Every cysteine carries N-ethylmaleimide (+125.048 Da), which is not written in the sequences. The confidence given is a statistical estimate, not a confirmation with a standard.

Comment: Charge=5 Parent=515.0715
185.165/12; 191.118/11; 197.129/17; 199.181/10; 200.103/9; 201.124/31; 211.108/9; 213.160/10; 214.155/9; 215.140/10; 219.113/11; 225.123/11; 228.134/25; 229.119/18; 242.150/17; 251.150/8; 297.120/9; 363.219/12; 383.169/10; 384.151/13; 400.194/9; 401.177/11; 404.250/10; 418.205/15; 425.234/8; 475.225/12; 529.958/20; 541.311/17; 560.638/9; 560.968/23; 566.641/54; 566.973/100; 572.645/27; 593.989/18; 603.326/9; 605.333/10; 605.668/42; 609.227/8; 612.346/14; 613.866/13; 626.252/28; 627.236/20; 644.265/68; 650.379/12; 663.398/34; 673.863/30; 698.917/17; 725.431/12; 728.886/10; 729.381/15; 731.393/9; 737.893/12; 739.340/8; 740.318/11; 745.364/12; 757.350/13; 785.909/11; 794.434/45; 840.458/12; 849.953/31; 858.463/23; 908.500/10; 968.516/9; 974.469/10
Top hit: QANSQDLVQLQHLQQDLAHKEK (99%)
Chemical formula: C109H179N35O37
Calculated mass: 2570.3201 Da
Intensity explained: 59%
Cleavages seen: 15 of 21
Organism: Drosophila melanogaster
Neutral mass: 2570.321 Da
Order taken from the database: Q1-A2, N3-S4, Q5-D6, L13-Q14, K20-K22
Marked peaks: internal-LV-28 = 185.165, b2 = 200.103, internal-DL-28 = 201.124, internal-LV = 213.160, internal-QL-28 = 214.155, internal-VQ = 228.134, internal-DL = 229.119, internal-QL = 242.150, internal-HL = 251.150, b3-17 = 297.120, y6^2 = 363.219, b4-18 = 383.169, b4-17 = 384.151, b4 = 401.177, y3 = 404.250, y13^3 = 529.958, y4 = 541.311, y14^3 = 572.645, y10^2 = 605.333, y15^3 = 605.668, y5 = 612.346, b6-18 = 626.252, b6-17 = 627.236, b6 = 644.265, y11^2 = 673.863, y6 = 725.431, y12-18^2 = 728.886, b13-18^2 = 729.381, y12^2 = 737.893, b7-18 = 739.340, b7-17 = 740.318, b7 = 757.350, y13^2 = 794.434, y7 = 840.458, y14-17^2 = 849.953, y14^2 = 858.463, y8 = 968.516

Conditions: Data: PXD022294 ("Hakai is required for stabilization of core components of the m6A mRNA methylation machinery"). The sample was obtained from Drosophila melanogaster. Sample conditions: strain: S2R+; material: cells; genotype: control knockdown (lacZ dsRNA). Peptides were produced with trypsin as the protease. Which instrument and fragmentation? Q Exactive Plus and HCD.